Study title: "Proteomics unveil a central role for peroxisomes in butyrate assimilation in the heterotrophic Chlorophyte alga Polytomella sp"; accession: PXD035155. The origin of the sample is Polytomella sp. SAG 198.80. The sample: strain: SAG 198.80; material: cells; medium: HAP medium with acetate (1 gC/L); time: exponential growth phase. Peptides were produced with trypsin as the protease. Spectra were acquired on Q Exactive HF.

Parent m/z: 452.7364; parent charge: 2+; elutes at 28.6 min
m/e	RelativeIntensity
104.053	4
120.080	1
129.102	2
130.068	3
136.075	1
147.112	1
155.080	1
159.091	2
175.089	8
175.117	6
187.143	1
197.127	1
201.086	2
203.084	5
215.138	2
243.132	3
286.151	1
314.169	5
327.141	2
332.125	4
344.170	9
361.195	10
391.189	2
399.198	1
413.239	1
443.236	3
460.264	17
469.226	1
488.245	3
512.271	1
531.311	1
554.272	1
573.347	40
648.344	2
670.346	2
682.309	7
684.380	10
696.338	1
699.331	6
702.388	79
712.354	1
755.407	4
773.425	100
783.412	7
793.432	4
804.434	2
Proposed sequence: MAELVWR 0.99
Modifications: none
Formula: C41H65N11O10S
Precursor mass error: -6.0 ppm
Bond coverage: 6 of 6
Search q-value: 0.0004
From protein: FAD-binding domain-containing protein (PPAR00522_LOCUS5801, A0A7S0UUD0)
Observed mass: 903.458 Da
Stretches of unproven order: none
Peak annotations: 175.117 -> y1 | 361.195 -> y2 | 460.264 -> y3 | 573.347 -> y4 | 702.388 -> y5 | 773.425 -> y6 | 203.084 -> b2 | 332.125 -> b3 | 344.170 -> y2-NH3 | 443.236 -> y3-NH3 | 684.380 -> y5-H2O | 755.407 -> y6-H2O | 175.089 -> a2 | 201.086 -> int AE | 215.138 -> int EL-CO | 243.132 -> int EL | 286.151 -> int VW | 314.169 -> int AEL | 413.239 -> int AELV | 104.053 -> Imm-M | 159.091 -> Imm-W